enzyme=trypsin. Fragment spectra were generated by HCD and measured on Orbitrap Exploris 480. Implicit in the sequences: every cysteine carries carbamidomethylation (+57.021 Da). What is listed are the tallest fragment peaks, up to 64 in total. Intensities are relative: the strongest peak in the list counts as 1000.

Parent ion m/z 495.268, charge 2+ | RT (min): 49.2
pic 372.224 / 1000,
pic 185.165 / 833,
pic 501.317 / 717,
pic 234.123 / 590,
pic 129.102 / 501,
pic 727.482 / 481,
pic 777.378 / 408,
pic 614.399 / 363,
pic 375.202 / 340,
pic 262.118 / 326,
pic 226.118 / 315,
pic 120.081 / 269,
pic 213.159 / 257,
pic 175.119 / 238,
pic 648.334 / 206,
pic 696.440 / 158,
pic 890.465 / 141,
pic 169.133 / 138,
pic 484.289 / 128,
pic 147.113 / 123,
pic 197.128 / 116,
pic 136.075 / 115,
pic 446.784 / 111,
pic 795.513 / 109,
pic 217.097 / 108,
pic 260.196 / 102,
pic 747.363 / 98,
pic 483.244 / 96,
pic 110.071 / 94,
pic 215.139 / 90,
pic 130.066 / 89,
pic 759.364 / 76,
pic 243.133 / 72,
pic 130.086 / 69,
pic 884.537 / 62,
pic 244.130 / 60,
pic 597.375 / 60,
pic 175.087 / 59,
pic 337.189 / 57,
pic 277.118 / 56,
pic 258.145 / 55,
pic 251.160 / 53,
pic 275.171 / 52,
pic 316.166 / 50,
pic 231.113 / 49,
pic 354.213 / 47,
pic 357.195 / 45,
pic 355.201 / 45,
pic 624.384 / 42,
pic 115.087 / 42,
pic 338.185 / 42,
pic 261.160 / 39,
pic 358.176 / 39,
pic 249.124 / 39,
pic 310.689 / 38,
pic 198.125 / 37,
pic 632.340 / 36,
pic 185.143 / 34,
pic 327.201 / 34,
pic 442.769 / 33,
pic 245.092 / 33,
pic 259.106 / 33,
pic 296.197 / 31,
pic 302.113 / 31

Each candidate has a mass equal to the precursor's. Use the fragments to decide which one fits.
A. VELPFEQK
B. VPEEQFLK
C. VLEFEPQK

Candidate C, VLEFEPQK. Matched ions (b and y): 4 for A, 4 for B and 7 for C.

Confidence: high, 99%
Marked peaks:
372.224  y3
185.165  a2
129.102  y1-H2O
777.378  y6
120.081  immonium F
213.159  b2
648.334  y5
890.465  y7
147.113  y1
759.364  y6-H2O
130.086  y1-NH3
258.145  y2-NH3
275.171  y2
354.213  y3-H2O
355.201  y3-NH3
Probably co-isolated: NFLIPTKR (2+), giving y1 175.119, b2 262.118, b3 375.202, y4 501.317, y5 614.399, y6 727.482